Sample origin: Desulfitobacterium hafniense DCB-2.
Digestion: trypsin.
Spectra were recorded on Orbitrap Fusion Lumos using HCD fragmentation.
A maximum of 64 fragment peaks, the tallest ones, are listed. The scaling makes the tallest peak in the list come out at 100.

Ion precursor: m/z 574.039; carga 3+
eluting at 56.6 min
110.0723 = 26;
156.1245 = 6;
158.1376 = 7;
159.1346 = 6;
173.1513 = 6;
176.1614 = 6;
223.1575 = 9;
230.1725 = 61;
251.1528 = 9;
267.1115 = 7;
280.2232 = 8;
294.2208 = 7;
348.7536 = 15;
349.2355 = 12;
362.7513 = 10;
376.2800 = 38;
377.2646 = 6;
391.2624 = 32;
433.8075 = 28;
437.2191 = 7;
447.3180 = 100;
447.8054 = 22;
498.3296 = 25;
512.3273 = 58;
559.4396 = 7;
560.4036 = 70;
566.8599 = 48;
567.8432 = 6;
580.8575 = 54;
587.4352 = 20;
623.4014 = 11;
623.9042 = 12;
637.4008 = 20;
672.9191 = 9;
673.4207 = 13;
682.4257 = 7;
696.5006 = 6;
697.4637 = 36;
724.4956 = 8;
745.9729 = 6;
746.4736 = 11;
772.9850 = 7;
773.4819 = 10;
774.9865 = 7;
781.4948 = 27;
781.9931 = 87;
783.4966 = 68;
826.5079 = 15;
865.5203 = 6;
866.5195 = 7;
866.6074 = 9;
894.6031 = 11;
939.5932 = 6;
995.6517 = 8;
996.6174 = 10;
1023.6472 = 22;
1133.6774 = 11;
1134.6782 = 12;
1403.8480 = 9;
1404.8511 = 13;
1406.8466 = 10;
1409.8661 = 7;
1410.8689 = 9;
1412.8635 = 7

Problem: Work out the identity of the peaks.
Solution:
376.2800,y1+ +K[TMT6plex]
447.3180,y2+ +A
560.4036,y3+ +L
697.4637,y4+ +H
349.2355,y4++
826.5079,y5+ +E
939.5932,y6+ +L
996.6174,y7+ +G
1133.6774,y8+ +H
587.4352,b1+ +[TMT6plex]-K[TMT6plex]
294.2208,b1++
724.4956,b2+ +H
362.7513,b2++
391.2624,b3++ +G
894.6031,b4+ +L
447.8054,b4++
1023.6472,b5+ +E
512.3273,b5++
580.8575,b6++ +H
637.4008,b7++ +L
672.9191,b8++ +A
559.4396,a1+
696.5006,a2+
866.6074,a4+
995.6517,a5+
223.1575,internal HL-CO
251.1528,internal HL
267.1115,internal EH
437.2191,internal HGLE
110.0723,immonium H
230.1725,tag ion
673.4207,b8++ M+1
1134.6782,y8+ M+1

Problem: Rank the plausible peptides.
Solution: [TMT6plex]-K[TMT6plex]HGLEHLAK[TMT6plex]
Est. probability: 99%
Alternative assignments: none found

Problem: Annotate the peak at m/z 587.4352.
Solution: The m/z 587.4352 peak is b1+, meaning the first residue (K), charge 1+.

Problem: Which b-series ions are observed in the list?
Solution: b1, b2, b3, b4, b5, b6, b7 and b8.

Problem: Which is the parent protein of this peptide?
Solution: Methylenetetrahydrofolate reductase (Dhaf_0077, B8FY41), residues 395 to 403.